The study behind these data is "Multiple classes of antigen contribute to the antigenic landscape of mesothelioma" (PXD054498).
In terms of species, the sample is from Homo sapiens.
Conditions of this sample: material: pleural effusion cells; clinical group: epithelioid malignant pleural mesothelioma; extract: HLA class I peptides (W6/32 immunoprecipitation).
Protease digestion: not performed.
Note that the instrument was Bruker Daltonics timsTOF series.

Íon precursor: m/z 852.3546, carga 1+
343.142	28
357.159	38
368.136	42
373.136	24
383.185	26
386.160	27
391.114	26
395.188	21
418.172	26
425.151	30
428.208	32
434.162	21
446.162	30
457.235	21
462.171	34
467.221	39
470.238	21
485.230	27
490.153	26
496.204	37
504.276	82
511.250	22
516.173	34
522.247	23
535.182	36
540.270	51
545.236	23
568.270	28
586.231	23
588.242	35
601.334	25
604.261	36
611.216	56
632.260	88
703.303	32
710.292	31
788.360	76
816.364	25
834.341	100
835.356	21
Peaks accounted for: y(3) +M(ox)AM at 368.136 | y(4) +G at 425.151 | y(5) +A at 496.204 | y(6) +D at 611.216 | y(7) +V at 710.292 | b(5) at 428.208 | b(6) +G at 485.230 | b(7) +M(ox) at 632.260 | b(8) +A at 703.303 | b(6)-H2O at 467.221 | b(7)-CH4SO at 568.270 | a(6) at 457.235 | precursor-CH4SO at 788.360 | precursor-H2O at 834.341 | precursor-NH3 at 835.356
Candidate peptides:
1. AAVDAGM(ox)AM, good, 95%
Mods: oxidation on M7
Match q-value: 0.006
Residues the ladder does not order: none